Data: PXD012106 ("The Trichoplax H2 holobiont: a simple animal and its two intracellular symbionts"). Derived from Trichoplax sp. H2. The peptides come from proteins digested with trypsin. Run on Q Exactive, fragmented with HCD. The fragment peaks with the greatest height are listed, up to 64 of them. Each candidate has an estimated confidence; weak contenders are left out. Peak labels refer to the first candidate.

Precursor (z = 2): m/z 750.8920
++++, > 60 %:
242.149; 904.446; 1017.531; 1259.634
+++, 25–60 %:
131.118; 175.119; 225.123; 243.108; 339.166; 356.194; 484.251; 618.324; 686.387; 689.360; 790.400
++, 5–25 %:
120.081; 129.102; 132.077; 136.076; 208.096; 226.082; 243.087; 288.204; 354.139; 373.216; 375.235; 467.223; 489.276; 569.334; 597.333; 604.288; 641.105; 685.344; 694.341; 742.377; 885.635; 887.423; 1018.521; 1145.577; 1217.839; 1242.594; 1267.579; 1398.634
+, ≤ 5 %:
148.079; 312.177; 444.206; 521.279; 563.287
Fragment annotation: 175.119 -> y1, 225.123 -> b2-NH3, 242.149 -> b2, 243.108 -> int QN, 288.204 -> y2, 339.166 -> b3-NH3, 356.194 -> b3, 375.235 -> y3, 444.206 -> y8-NH3²⁺, 467.223 -> b4-NH3, 484.251 -> b4, 489.276 -> y4, 597.333 -> b5, 618.324 -> y5, 685.344 -> y12-H2O²⁺, 689.360 -> y6, 694.341 -> y12²⁺, 742.377 -> p-NH3²⁺, 790.400 -> y7, 887.423 -> y8-NH3, 904.446 -> y8, 1017.531 -> y9, 1145.577 -> y10, 1242.594 -> y11-NH3, 1259.634 -> y11
Peptide: LQNQLNTAENSLR - 0.99
PTMs: none; Molecular formula: C61H105N21O23; Theoretical neutral mass: 1499.7692 Da; Explained intensity: 76%; Precursor neutral mass: 1499.769 Da